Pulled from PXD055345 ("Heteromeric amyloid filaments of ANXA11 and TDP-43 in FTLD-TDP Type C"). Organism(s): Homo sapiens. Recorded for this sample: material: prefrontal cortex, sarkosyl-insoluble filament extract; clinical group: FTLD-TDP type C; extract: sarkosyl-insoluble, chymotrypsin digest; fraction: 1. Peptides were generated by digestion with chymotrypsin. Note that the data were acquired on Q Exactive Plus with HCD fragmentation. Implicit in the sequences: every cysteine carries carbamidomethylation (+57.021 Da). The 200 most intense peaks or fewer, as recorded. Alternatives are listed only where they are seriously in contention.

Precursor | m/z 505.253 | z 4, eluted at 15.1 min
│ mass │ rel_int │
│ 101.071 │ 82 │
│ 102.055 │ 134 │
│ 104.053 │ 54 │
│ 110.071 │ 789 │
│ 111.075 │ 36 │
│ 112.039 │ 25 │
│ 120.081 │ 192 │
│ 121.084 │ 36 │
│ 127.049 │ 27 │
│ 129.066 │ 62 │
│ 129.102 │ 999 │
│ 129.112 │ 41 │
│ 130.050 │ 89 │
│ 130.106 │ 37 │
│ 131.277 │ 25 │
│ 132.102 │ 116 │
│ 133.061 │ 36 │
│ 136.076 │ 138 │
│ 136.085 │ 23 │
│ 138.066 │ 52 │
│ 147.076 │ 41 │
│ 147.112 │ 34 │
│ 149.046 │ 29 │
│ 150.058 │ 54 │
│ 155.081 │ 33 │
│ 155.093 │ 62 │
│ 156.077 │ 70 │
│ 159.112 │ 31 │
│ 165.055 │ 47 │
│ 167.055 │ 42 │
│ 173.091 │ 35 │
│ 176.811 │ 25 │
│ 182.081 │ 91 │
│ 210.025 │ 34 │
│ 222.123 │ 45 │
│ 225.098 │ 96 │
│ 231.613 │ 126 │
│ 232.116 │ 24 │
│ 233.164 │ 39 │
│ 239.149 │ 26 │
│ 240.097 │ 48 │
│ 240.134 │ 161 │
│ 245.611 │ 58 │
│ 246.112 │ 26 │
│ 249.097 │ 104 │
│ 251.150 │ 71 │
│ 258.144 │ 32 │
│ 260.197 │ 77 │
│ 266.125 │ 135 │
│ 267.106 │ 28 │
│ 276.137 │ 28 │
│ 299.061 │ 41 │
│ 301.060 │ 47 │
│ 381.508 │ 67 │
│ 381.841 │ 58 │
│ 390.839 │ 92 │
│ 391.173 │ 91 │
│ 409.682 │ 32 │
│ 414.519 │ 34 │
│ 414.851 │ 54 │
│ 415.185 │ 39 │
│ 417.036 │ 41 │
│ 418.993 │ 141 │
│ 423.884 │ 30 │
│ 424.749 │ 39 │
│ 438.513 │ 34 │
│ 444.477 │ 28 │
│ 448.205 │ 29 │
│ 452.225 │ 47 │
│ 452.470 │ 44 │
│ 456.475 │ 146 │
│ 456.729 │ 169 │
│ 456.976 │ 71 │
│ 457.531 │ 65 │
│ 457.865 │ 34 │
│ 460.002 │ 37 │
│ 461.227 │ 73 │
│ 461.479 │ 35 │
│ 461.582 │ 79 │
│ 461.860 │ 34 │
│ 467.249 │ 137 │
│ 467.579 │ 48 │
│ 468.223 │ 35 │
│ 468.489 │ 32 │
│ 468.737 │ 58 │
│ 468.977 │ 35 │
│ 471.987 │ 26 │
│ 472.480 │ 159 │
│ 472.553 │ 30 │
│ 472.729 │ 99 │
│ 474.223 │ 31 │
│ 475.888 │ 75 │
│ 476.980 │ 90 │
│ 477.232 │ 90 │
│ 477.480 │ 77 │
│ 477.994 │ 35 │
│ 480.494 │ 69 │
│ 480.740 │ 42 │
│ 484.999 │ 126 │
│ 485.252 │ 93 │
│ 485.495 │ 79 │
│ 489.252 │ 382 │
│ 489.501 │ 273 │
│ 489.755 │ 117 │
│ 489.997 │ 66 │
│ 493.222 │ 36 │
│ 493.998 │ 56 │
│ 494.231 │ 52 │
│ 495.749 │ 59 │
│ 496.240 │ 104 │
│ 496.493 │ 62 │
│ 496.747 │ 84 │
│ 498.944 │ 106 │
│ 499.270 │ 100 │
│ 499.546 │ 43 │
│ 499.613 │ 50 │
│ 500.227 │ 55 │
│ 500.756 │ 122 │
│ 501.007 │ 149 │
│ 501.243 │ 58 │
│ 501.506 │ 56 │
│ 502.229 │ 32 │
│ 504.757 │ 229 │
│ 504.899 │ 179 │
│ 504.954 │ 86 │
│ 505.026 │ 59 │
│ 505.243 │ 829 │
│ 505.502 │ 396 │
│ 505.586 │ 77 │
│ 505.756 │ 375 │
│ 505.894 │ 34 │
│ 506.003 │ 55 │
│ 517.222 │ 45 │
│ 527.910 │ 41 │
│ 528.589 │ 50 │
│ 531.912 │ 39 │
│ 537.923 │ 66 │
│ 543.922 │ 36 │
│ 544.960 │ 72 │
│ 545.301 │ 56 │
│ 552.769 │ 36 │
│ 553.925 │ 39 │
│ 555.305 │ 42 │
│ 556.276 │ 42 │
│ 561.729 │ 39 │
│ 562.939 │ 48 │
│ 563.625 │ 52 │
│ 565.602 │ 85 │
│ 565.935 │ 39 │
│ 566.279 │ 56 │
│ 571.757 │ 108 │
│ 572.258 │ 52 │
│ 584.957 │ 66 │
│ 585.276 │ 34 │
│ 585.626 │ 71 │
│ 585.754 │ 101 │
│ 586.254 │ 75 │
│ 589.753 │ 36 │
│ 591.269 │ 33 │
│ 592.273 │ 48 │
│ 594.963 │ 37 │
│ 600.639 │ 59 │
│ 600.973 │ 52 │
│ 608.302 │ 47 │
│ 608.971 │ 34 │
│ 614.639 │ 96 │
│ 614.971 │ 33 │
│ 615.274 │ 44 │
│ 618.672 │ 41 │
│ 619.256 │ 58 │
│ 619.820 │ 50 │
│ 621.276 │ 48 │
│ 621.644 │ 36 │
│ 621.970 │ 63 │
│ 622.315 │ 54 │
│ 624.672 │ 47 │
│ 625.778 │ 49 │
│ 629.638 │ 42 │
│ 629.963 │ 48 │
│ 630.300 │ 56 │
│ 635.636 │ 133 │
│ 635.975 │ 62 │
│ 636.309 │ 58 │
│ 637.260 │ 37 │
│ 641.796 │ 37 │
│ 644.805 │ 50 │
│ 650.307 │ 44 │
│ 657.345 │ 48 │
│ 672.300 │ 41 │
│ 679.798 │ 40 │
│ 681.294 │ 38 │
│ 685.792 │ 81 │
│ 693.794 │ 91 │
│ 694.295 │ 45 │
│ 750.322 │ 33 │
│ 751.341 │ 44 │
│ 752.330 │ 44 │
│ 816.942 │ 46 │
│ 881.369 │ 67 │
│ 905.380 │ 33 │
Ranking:
1. HQSHEEREHAEKLM(ox)KL | very high
Formula: C84H136N28O28S; Monoisotopic mass: 2016.9800 Da; Share of listed intensity explained: 24%; Cleavages seen: 11 of 15; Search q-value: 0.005; Taxon: Homo sapiens
Labelled peaks:
- y1, 132.102
- y2, 260.197
- y7^2, 424.749
- y11^3, 467.249
- y14^3, 584.957
- b2, 266.125
- b4^2, 245.611
- b5, 619.256
- b8^2, 517.222
- b9^2, 585.754
- b9^3, 390.839
- b10^2, 621.276
- b10^3, 414.519
- b11^2, 685.792
- b11^3, 457.531
- b12^3, 500.227
- b13^3, 537.923
- b15^3, 629.638
- b2-NH3, 249.097
- prec-CH4SO^4, 489.252
- prec-H2O^4, 500.756
- Imm-Q, 101.071
- Imm-E, 102.055
- Imm-M, 104.053
- Imm-H, 110.071
- Imm-R, 129.112
- Imm-H 13C, 111.075
- b4^2 13C, 246.112
- b9^3 13C, 391.173
- b11^3 13C, 457.865
- y11^3 13C, 467.579
- prec-CH4SO^4 13C, 489.501
- prec-CH4SO^4 13C2, 489.755
- prec-H2O^4 13C, 501.007
- b9^2 13C, 586.254